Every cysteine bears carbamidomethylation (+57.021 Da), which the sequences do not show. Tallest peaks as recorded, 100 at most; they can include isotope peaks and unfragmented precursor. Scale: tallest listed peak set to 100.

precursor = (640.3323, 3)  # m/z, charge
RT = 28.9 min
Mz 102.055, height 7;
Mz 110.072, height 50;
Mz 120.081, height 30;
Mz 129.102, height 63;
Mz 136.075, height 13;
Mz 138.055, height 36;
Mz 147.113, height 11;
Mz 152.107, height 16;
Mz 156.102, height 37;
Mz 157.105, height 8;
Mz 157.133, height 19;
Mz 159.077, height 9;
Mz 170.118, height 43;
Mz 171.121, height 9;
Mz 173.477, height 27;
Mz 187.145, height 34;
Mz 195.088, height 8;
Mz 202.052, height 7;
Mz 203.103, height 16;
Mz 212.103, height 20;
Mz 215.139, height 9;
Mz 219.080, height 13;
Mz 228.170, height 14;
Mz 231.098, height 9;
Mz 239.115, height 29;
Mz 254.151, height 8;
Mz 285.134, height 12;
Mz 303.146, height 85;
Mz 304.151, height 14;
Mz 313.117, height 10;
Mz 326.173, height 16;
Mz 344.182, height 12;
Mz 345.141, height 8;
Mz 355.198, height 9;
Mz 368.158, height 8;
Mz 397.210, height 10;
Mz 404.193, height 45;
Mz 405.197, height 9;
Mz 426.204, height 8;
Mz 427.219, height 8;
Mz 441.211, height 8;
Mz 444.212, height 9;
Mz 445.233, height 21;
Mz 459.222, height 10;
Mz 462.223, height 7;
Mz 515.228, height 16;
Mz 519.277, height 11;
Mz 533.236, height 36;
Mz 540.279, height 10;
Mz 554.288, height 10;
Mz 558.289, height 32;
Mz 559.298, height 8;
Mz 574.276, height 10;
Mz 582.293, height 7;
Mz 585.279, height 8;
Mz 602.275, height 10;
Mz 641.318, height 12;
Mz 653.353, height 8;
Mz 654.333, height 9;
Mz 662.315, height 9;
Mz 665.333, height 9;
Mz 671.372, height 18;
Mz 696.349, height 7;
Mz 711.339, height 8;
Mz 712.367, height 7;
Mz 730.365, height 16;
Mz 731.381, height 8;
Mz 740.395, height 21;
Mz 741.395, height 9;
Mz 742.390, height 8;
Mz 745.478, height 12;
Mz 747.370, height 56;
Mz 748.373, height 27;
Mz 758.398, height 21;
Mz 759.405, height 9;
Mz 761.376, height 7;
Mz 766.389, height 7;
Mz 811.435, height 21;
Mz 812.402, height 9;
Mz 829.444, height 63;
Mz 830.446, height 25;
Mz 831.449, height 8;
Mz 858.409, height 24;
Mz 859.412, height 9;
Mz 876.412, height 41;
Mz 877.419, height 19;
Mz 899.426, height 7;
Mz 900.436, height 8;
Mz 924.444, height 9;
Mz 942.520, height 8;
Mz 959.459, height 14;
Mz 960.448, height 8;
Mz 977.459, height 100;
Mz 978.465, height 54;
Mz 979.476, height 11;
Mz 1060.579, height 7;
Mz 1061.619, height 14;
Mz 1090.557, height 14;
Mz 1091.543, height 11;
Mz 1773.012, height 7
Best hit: VKGDGTISAITEK[hydroxyisobutyryl]ETHF - 90%
Chemical formula: C84H135N21O30
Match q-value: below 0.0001
Protein's organism: Mus musculus
Stretches of unproven order: V1-K2, G3-T6, H16-F17
Fragment assignments: 977.459: y7; 303.146: y2; 829.444: b9; 747.370: y5; 978.465: y7 isotope; 110.072: imm. H; 404.193: y3; 876.412: y6; 533.236: y4; 187.145: int. TI-CO; 558.289: b6; 120.081: imm. F; 239.115: int. TH; 748.373: y5 isotope; 830.446: b9 isotope; 858.409: y6-H2O; 811.435: b9-H2O; 740.395: b8-H2O; 758.398: b8; 877.419: y6 isotope; 671.372: b7; 515.228: y4-H2O; 326.173: int. EK[hydroxyisobutyryl]-H2O; 203.103: int. TE-CO; 1090.557: y8; 304.151: y2 isotope; 228.170: b2; 959.459: y7-H2O; 285.134: y2-H2O; 344.182: int. EK[hydroxyisobutyryl]; 979.476: y7 2nd isotope; 540.279: b6-H2O; 574.276: int. TEK[hydroxyisobutyryl]E; 405.197: y3 isotope; 759.405: b8 isotope; 159.077: int. GT; 231.098: int. TE; 215.139: int. TI; 741.395: b8-H2O isotope; 859.412: y6-H2O isotope; 559.298: b6 isotope; 942.520: b10; 368.158: int. ETH; 831.449: b9 2nd isotope; 653.353: b7-H2O; 102.055: imm. E; 582.293: int. K[hydroxyisobutyryl]ETH

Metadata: Sample source (organism): Mus musculus. The enzyme used for digestion was trypsin. MS2 spectra: HCD, acquired on Q Exactive Plus.